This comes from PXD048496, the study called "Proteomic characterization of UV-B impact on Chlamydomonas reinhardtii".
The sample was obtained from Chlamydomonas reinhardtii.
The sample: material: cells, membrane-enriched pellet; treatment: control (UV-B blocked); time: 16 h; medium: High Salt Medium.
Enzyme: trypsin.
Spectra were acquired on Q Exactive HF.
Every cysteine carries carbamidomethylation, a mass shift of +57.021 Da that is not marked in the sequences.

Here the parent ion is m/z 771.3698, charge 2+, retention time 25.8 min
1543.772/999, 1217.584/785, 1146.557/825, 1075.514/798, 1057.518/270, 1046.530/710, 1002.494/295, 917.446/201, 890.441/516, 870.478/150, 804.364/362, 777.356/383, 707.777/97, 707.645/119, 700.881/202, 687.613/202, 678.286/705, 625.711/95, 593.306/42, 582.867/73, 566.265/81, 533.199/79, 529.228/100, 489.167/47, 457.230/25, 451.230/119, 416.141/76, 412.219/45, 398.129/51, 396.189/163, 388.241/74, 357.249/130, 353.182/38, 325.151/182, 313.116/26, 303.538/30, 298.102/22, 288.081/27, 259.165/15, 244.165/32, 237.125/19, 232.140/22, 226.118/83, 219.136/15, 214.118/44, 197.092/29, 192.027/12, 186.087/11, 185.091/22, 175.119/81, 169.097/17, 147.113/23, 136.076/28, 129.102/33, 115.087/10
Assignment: (+27.99)-APQAAGTIHTDFER (moderate, 80%) / none of these (very low, 20%)
Measured neutral mass: 1540.725 Da
Interpreted peaks:
169.097: a2
175.119: y1
197.092: b2
226.118: internal PQ
325.151: b3
396.189: b4
451.230: y3
566.265: y4
804.364: y6
917.446: y7
1057.518: y9-H2O
1075.514: y9
1146.557: y10
1217.584: y11